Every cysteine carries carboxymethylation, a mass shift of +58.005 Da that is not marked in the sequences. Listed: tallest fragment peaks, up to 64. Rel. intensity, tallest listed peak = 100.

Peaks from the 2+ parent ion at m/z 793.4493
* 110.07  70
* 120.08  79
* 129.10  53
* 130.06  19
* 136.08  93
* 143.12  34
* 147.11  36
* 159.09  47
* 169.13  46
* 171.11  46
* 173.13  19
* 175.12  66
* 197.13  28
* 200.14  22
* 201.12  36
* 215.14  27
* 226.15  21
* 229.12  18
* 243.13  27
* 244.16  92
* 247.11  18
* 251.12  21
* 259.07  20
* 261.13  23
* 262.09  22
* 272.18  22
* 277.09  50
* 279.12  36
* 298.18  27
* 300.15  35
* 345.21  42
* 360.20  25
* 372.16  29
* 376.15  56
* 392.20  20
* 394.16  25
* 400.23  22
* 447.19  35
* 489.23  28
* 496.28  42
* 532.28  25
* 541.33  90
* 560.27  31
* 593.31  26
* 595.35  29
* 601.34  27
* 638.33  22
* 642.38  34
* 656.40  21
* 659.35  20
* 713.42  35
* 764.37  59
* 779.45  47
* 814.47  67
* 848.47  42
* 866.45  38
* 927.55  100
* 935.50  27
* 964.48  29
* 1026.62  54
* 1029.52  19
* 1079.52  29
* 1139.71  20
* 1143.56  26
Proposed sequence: GLEM[Oxidation]LVLTATPVTPK
Chance of being right: 0.99
Alternative assignments: none
Mods: oxidation on M4 | Formula: C71H124N16O22S | Precursor mass error: +2.8 ppm | Intensity explained: 42% | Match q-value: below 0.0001
Ion assignments:
927.55 → y9
244.16 → y2
541.33 → y5
814.47 → y8
1026.62 → y10
129.10 → y1-H2O
171.11 → b2
496.28 → b5-CH4SO
345.21 → y3
147.11 → y1
713.42 → y7
300.15 → b3
447.19 → b4
143.12 → a2
642.38 → y6
560.27 → b5
595.35 → b6-CH4SO
298.18 → internal TPV
532.28 → a5
360.20 → internal M[Oxidation]LV
226.15 → y2-H2O
1139.71 → y11
659.35 → b6

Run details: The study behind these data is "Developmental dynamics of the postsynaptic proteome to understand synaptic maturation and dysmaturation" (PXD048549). Organisms in this study: Callithrix jacchus and Mus musculus. Recorded for this sample: health: normal; time: adult; extract: postsynaptic density fraction. Peptides were generated by digestion with trypsin. For these measurements the instrument was Q Exactive HF-X and fragmentation was done by HCD.